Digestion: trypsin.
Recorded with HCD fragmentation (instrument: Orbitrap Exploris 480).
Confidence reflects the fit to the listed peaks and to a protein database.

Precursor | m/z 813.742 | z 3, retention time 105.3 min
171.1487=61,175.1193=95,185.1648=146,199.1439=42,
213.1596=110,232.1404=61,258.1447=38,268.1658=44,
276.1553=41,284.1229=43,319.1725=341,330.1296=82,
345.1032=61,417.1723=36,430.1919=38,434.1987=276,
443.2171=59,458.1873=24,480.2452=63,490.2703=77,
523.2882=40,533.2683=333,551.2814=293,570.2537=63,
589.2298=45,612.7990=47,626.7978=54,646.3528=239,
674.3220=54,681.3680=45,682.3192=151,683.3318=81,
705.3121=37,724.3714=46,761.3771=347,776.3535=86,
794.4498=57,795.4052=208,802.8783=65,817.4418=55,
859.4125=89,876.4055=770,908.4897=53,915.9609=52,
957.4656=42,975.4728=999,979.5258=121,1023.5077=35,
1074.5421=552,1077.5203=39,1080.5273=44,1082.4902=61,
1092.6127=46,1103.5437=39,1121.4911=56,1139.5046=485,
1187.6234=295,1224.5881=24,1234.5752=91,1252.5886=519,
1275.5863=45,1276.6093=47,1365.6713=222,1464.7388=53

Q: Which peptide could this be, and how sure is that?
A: APDPAVMLDGDGILVVDDLVDSGR, high

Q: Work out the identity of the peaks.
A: 171.1487 is int VV-CO; 175.1193 is y1; 185.1648 is int LV-CO; 199.1439 is int VV; 213.1596 is int LV; 232.1404 is y2; 268.1658 is int PAV; 284.1229 is b3; 319.1725 is y3; 330.1296 is int VDD; 345.1032 is int DGDG; 417.1723 is y4-NH3; 430.1919 is y8-NH3++; 434.1987 is y4; 480.2452 is int PDPAV; 523.2882 is a6; 533.2683 is y5; 551.2814 is b6; 646.3528 is y6; 682.3192 is b7; 761.3771 is y7; 795.4052 is b8; 876.4055 is y8; 957.4656 is y9-H2O; 975.4728 is y9; 1074.5421 is y10; 1082.4902 is b11; 1121.4911 is b12-H2O; 1139.5046 is b12; 1187.6234 is y11; 1224.5881 is a13; 1234.5752 is b13-H2O; 1252.5886 is b13; 1365.6713 is b14; 1464.7388 is b15
Probable second peptide in the scan: LNRPEALNALNSQLLSELGDALADADRNEK, charge 4, m/z 813.42; its peaks: 276.1553 is y2; 681.3680 is b6; 794.4498 is b7; 908.4897 is b8; 979.5258 is b9; 1092.6127 is b10